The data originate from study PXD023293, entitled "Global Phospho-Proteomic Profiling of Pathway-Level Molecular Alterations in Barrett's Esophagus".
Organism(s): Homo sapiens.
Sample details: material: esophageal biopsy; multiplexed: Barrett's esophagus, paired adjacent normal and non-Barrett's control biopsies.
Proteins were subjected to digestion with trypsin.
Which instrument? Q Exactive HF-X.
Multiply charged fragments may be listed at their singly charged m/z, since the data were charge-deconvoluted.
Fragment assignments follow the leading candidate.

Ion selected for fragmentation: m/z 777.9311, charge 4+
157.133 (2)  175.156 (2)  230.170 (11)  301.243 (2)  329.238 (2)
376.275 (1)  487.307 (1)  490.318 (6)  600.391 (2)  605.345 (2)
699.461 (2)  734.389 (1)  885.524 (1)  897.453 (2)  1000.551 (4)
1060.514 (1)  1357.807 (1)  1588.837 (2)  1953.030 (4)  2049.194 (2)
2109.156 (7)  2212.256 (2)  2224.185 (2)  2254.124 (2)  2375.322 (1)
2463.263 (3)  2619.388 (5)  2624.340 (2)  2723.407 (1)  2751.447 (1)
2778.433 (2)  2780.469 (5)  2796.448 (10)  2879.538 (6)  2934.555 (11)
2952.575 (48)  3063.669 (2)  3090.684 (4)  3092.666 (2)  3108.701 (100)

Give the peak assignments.
| m/z | ion |
|---|---|
| 376.28 | y1 +K(tmt) |
| 490.32 | y2 +N |
| 605.35 | y3 +D |
| 734.39 | y4 +E |
| 897.45 | y5 +Y |
| 1060.51 | y6 +Y |
| 1588.84 | y9 +GNK(tmt) |
| 2109.16 | y11 +K(tmt)Y |
| 2224.19 | y12 +D |
| 2780.47 | y18 |
| 329.24 | b1 +(tmt)-V |
| 487.31 | b3 +GT |
| 600.39 | b4 +L |
| 699.46 | b5 +V |
| 885.52 | b7 +GE |
| 1000.55 | b8 +D |
| 1357.81 | b9 +K(tmt) |
| 2049.19 | b13 |
| 2212.26 | b14 +Y |
| 2375.32 | b15 +Y |
| 2619.39 | b17 +ED |
| 301.24 | a1 |
| 3108.70 | precursor |
| 230.17 | cleaved tag |

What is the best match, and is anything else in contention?
(tmt)-VGTLVGEDK(tmt)YGNK(tmt)YYEDNK(tmt)
Confidence: 0.99

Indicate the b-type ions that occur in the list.
b1, b3, b4, b5, b7, b8, b9, b13, b14, b15 and b17.